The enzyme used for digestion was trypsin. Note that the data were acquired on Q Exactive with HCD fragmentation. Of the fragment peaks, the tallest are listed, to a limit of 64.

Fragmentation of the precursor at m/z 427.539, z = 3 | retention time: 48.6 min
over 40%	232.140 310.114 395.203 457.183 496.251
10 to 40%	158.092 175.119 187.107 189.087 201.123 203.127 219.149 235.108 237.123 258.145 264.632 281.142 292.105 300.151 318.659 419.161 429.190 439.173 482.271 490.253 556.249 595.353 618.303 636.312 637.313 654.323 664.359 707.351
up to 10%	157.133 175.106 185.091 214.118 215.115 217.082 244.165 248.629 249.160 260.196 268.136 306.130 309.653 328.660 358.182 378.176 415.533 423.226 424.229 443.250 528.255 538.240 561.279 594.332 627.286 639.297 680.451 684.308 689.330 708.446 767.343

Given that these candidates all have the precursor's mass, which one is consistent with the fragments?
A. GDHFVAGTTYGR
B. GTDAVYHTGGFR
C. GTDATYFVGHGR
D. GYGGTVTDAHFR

Result: A, GDHFVAGTTYGR.

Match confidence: 0.99
Fragment matches:
mz,ion
175.119,y1
232.140,y2
395.203,y3
496.251,y4
248.629,y4 2+
654.323,y6
310.114,b3
457.183,b4
556.249,b5
627.286,b6
684.308,b7
158.092,y1-NH3
215.115,y2-NH3
378.176,y3-NH3
636.312,y6-H2O
318.659,y6-H2O 2+
707.351,y7-H2O
292.105,b3-H2O
439.173,b4-H2O
538.240,b5-H2O
767.343,b8-H2O
429.190,a4
528.255,a5